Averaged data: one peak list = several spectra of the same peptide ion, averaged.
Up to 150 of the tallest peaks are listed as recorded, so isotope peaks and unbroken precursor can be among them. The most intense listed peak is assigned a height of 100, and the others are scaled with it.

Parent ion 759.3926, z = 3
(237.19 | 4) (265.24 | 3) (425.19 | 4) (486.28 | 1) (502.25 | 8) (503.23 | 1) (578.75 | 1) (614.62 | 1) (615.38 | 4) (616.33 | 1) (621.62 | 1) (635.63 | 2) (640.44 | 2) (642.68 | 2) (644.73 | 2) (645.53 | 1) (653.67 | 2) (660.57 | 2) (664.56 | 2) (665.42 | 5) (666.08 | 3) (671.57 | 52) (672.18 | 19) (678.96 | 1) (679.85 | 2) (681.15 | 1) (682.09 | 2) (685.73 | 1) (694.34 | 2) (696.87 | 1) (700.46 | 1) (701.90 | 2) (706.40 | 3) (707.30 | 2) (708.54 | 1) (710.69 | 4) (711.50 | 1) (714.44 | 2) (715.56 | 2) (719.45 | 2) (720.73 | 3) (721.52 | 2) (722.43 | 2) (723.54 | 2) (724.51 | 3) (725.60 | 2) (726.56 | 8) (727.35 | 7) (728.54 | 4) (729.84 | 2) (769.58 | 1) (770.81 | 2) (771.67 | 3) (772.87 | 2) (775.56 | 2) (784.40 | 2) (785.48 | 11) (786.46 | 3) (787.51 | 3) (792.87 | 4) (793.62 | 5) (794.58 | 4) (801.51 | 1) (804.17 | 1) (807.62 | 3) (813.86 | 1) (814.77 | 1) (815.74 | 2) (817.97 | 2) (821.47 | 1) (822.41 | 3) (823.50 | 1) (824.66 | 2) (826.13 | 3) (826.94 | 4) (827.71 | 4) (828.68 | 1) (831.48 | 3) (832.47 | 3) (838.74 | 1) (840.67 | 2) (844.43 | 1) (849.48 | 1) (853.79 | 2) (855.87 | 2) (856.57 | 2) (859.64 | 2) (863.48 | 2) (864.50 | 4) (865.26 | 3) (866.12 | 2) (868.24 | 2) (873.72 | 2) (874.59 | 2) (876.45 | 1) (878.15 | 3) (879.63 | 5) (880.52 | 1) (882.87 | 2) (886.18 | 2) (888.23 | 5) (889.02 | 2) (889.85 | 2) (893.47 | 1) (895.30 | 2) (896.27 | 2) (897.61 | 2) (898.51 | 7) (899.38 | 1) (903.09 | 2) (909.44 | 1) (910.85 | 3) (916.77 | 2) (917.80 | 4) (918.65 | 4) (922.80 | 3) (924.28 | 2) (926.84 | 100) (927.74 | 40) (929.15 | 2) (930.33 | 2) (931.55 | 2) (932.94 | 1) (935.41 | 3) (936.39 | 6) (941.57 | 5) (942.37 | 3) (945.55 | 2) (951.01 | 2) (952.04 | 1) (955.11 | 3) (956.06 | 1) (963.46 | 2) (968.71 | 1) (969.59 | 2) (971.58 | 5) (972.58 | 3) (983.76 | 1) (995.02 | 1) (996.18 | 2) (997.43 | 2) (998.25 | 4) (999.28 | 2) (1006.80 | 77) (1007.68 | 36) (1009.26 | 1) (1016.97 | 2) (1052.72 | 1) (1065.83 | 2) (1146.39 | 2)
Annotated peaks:
m/z 502.25: y4
m/z 615.38: y5
m/z 785.48: y7
m/z 971.58: y8
m/z 878.15: y15++
m/z 926.84: y16++
m/z 1006.80: y17++
m/z 671.57: y17+++
m/z 265.24: b2
m/z 425.19: b3
m/z 831.48: b14++
m/z 237.19: a2
m/z 503.23: y4 13C
m/z 616.33: y5 13C
m/z 786.46: y7 13C
m/z 972.58: y8 13C
Possible identities:
1) TYC(+57.02)PTINVDKLWGLLPEEK: 99%
PTMs: carbamidomethylation on C3; Elemental formula: C104H162N24O31S; Monoisotopic mass: 2275.1559 Da; Intensity explained: 42%; Stretches of unproven order: T1-Y2, T5-L11, G13-L14, P16-K19

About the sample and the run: Sample source (organism): Plasmodium falciparum. Fragmentation type: CID. Fragment tolerance: 0.5 m/z.